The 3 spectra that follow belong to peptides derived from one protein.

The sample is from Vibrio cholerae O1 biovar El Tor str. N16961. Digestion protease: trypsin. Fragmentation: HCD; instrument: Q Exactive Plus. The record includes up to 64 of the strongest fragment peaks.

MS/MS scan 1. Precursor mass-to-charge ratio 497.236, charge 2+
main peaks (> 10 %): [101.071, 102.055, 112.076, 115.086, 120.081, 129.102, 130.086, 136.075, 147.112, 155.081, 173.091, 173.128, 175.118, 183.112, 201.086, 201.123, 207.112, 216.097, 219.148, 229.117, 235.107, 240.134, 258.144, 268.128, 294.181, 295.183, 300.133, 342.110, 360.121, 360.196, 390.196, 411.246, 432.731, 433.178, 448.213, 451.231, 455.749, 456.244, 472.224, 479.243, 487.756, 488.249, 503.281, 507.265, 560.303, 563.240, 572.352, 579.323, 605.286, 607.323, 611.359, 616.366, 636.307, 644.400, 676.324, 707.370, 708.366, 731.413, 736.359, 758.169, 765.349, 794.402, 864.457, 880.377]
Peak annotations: imm. Q at 101.071, imm. E at 102.055, imm. F at 120.081, y1 at 175.118, a2 at 201.123, b2 at 229.117, y3 at 360.196, y4 at 507.265, y5 at 636.307, y6 at 765.349, y7 at 880.377
Potential peptides:
* LDEEFQGR: very strong

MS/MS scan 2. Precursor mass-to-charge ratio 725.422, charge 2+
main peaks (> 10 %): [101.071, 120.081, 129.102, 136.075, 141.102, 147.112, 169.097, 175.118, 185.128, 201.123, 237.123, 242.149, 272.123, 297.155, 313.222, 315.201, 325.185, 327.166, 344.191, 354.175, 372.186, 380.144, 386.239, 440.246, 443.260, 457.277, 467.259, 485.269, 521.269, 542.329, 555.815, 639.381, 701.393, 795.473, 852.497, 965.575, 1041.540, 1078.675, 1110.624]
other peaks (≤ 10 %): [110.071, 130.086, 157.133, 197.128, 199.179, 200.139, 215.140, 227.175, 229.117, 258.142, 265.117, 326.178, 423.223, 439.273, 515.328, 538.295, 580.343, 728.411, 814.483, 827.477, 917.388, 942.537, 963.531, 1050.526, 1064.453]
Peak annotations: y1-H2O at 129.102, y1-NH3 at 130.086, y1 at 147.112, y2-H2O at 200.139, y2-NH3 at 201.123, internal-SGL at 258.142, y3 at 315.201, internal-PGVA at 325.185, a5 at 344.191, b5-H2O at 354.175, b5 at 372.186, y4 at 386.239, a6 at 457.277, b6-H2O at 467.259, b6 at 485.269, y6 at 542.329, b7-H2O at 580.343, y7 at 639.381, y9 at 795.473, y10 at 852.497, y11 at 965.575
Potential peptides:
* GGSGLLLGGVPGVAPAK: very strong

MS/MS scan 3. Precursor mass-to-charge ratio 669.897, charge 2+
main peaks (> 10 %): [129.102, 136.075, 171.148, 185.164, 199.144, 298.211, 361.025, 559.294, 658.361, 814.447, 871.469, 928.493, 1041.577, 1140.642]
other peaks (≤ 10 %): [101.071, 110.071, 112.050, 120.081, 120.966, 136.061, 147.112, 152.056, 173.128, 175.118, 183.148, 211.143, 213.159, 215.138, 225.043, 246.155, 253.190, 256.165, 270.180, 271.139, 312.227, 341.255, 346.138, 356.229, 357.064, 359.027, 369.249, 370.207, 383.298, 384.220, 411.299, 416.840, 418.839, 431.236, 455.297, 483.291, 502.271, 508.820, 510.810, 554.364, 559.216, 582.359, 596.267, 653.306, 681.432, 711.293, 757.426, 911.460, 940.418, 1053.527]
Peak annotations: a2 at 171.148, y1 at 175.118, internal-VL-CO at 185.164, b2 at 199.144, internal-VL at 213.159, y2 at 246.155, internal-GVV at 256.165, internal-VLG at 270.180, internal-GGGV at 271.139, b3 at 298.211, internal-VVL at 312.227, internal-VVLG at 369.249, a4 at 383.298, b4 at 411.299, y4 at 431.236, y5 at 502.271, a7 at 554.364, y6 at 559.294, b7 at 582.359, y7 at 658.361, b8 at 681.432, y8 at 757.426, y9 at 814.447, y10 at 871.469, y11-NH3 at 911.460, y11 at 928.493, y12 at 1041.577, y13 at 1140.642
Potential peptides:
* VVVLGGGVVGANAAR: very strong

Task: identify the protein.
Alanine dehydrogenase (VC_1905, Q9KQU3).

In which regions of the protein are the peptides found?
GGSGLLLGGVPGVAPAK (154-170), VVVLGGGVVGANAAR (171-185), LDEEFQGR (207-214).

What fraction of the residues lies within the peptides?
The coverage comes to 40 of 374 residues, or 11%.